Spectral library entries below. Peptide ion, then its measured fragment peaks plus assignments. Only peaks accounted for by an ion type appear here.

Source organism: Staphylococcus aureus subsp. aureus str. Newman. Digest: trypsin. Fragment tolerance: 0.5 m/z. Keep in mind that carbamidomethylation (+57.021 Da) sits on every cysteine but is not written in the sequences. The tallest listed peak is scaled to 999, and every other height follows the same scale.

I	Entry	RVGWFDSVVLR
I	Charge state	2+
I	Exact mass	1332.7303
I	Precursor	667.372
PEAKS
(271.23) 32 y2-NH3
(288.29) 14 y2
(370.28) 32 y3-NH3
(387.34) 14 y3
(486.44) 17 y4
(499.40) 30 b4
(555.43) 40 y5-H2O
(573.43) 999 y5
(574.53) 150 y5 isotope
(646.45) 69 b5
(658.16) 231 parent-H2O++
(688.53) 50 y6
(744.43) 164 b6-NH3
(745.43) 50 b6-NH3 isotope
(761.43) 881 b6
(762.43) 213 b6 isotope
(830.59) 41 b7-H2O
(835.53) 62 y7
(848.49) 70 b7
(919.56) 32 a8
(930.59) 42 b8-NH3
(947.52) 180 b8
(948.60) 62 b8 isotope
(1018.66) 39 a9
(1021.63) 30 y8
(1029.68) 43 b9-NH3
(1046.68) 195 b9
(1047.72) 54 b9 isotope
(1078.67) 115 y9
(1079.63) 38 y9 isotope
(1131.78) 80 a10
(1142.81) 30 b10-NH3
(1159.78) 240 b10
(1177.69) 97 y10
(1178.67) 50 y10 isotope
Confidence: confident